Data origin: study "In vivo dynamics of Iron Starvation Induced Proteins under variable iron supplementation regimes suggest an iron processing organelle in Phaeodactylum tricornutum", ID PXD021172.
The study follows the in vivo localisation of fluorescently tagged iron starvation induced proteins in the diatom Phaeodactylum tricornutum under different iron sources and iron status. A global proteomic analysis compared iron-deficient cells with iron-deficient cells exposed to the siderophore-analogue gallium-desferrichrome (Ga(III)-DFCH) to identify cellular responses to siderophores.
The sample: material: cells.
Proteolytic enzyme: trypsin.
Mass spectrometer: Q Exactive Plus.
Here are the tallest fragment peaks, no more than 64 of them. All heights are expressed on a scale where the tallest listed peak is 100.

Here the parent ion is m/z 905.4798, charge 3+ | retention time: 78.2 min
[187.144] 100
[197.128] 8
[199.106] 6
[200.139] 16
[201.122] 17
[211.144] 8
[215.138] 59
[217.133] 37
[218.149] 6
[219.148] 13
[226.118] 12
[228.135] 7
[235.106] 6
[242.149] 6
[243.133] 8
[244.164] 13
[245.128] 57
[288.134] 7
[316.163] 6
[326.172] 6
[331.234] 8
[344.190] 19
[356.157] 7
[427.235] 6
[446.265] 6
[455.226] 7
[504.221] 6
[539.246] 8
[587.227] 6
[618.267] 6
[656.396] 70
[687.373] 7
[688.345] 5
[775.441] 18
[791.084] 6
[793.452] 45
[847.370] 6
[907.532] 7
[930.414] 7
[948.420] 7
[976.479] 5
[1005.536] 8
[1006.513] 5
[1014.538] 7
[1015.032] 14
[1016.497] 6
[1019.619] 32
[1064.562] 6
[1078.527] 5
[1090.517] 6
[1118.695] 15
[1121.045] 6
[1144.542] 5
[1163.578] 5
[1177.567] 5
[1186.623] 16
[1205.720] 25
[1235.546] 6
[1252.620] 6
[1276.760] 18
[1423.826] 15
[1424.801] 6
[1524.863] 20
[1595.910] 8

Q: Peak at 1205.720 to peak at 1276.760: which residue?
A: That is a gap of 71.040, so it matches alanine (A) (residue mass 71.037).

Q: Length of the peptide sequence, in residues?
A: A total of 26 residues.

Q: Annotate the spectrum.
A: a2 at 187.144, y6 at 656.396, b2 at 215.138, internal-PF at 245.128, y7 at 793.452, internal-PF-CO at 217.133, y9 at 1019.619, y11 at 1205.720, y14 at 1524.863, y7-H2O at 775.441, y12 at 1276.760, y2-NH3 at 201.122, y2-H2O at 200.139, y10 at 1118.695, y13 at 1423.826, y20 2+ isotope at 1015.032, b2-H2O at 197.128, internal-PI at 211.144, y15 at 1595.910, y3 at 331.234, internal-LE at 243.133, y20-H2O 2+ at 1005.536, b6 at 687.373, y20 2+ at 1014.538, y2 at 218.149, b3-H2O at 326.172, internal-PFVC[+57.0215]GG at 618.267, y23 3+ at 791.084, y4 at 446.265, b21 2+ at 1078.527

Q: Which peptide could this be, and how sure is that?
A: TLEPFVC[+57.0215]GGSAATFASVIIHPIDLAK
Match confidence: 0.99